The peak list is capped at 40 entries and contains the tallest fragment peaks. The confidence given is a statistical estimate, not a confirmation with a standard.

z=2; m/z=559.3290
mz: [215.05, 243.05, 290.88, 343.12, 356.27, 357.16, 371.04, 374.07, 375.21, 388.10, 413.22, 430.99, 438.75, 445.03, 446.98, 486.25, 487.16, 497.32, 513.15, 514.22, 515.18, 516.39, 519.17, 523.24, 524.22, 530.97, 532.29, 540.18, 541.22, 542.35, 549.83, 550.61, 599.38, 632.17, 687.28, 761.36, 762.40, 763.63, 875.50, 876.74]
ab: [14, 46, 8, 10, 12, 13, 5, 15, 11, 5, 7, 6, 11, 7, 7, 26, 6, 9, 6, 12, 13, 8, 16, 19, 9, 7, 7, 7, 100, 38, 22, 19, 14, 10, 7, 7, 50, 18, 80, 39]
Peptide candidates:
- LEIYLEPLK 99%
Mods: none; Chemical formula: C54H88N10O15; Theoretical neutral mass: 1116.6431 Da; Mass error: +0.3 ppm; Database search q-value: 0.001; Protein: Protrudin (Zfyve27, Q3TXX3); Position in protein: 47-55; Taxon: Mus musculus; Precursor neutral mass: 1116.643 Da; Order taken from the database: L1-E2, P7-K9
Annotation:
357.16: y3
486.25: y4
599.38: y5
762.40: y6
875.50: y7
438.75: y7(2+)
243.05: b2
356.27: b3
519.17: b4
761.36: b6
215.05: a2
487.16: y4 13C

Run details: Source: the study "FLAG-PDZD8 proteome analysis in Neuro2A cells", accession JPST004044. The sample under study is from Mus musculus. The sample: strain: Neuro2A; material: cells; extract: FLAG immunoprecipitate. Enzyme: trypsin. Recorded on LTQ Orbitrap. MS2 resolution: low (0.5 m/z tolerance).